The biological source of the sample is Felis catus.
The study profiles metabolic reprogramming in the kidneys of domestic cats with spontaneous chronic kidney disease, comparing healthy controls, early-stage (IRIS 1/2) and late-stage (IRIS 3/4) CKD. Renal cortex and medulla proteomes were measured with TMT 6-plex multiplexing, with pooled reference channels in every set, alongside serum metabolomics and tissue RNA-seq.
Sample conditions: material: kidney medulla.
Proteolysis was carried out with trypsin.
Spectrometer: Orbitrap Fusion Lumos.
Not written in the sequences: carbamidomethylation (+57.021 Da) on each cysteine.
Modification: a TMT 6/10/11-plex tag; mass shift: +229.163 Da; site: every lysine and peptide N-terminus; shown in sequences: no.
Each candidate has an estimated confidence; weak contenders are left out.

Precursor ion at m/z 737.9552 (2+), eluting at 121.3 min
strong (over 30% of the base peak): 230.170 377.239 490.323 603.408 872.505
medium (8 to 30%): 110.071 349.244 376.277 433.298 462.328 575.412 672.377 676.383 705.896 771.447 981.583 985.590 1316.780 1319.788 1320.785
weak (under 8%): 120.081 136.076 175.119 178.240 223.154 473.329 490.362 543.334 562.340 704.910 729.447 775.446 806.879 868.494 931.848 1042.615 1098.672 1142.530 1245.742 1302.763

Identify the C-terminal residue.
K, lysine.

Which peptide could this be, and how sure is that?
FLLPVNEGK (prob. 99%)

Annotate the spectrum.
* 376.277 = y1
* 433.298 = y2
* 562.340 = y3
* 676.383 = y4
* 775.446 = y5
* 872.505 = y6
* 985.590 = y7
* 1098.672 = y8
* 377.239 = b1
* 490.323 = b2
* 603.408 = b3
* 1042.615 = b7
* 349.244 = a1
* 462.328 = a2
* 575.412 = a3
* 729.447 = precursor-NH3++
* 120.081 = imm(F)
* 230.170 = tag ion